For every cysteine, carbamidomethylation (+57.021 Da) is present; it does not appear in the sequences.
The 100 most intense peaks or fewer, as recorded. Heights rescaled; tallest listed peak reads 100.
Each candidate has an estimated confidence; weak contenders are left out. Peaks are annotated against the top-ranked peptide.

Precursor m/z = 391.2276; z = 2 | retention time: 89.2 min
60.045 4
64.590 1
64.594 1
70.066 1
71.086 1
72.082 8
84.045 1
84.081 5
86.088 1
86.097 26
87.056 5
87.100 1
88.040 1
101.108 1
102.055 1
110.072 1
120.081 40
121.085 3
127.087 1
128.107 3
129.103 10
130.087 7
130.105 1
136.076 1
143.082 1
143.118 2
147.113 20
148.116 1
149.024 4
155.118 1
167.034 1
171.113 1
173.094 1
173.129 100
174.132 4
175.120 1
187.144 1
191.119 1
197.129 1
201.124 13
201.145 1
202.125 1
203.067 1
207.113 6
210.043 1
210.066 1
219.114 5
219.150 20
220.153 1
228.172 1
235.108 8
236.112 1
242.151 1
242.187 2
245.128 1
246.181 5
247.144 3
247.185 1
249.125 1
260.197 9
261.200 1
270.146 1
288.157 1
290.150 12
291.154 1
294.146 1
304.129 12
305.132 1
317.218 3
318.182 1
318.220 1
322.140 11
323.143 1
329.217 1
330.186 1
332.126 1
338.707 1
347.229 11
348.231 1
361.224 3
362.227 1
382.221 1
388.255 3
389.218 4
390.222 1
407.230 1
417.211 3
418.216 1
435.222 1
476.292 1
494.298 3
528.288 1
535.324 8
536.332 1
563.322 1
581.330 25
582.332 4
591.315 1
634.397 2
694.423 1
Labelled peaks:
147.113	y1+ +K
260.197	y2+ +L
347.229	y3+ +S
494.298	y4+ +F
581.330	y5+ +S
201.124	b2+ +SL
288.157	b3+ +S
435.222	b4+ +F
129.103	y1-H2O+
130.087	y1-NH3+
242.187	y2-H2O+
329.217	y3-H2O+
476.292	y4-H2O+
563.322	y5-H2O+
338.707	y6-H2O++
270.146	b3-H2O+
417.211	b4-H2O+
60.045	a1+
173.129	a2+
407.230	a4+
382.221	parent-H2O++
207.113	SF-CO internal
235.108	SF internal
304.129	SFS-H2O internal
322.140	SFS internal
84.081	K-NH3 immonium
86.097	L/I immonium
101.108	K immonium
120.081	F immonium
87.100	L/I immonium 13C
121.085	F immonium 13C
130.105	y1-H2O+ 13C
148.116	y1+ 13C
174.132	a2+ 13C
202.125	b2+ 13C
236.112	SF internal 13C
261.200	y2+ 13C
305.132	SFS-H2O internal 13C
323.143	SFS internal 13C
348.231	y3+ 13C
418.216	b4-H2O+ 13C
582.332	y5+ 13C
First choice: SLSFSLK
Confidence: 0.99
Elemental formula: C36H60N8O11 | Precursor error: +3.2 ppm | Matched intensity: 74% | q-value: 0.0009 | Source protein: TEP1-F (tep-1, Q7YTU0) | Location: 510-516 | Measured neutral mass: 780.441 Da | Order not fixed by the main ion series: S1-L2

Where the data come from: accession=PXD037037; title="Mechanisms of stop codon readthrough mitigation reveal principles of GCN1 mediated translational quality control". Species in the dataset: Caenorhabditis elegans and Homo sapiens. The digest was prepared with trypsin. The instrument in this experiment was Q Exactive HF; ions were fragmented by HCD.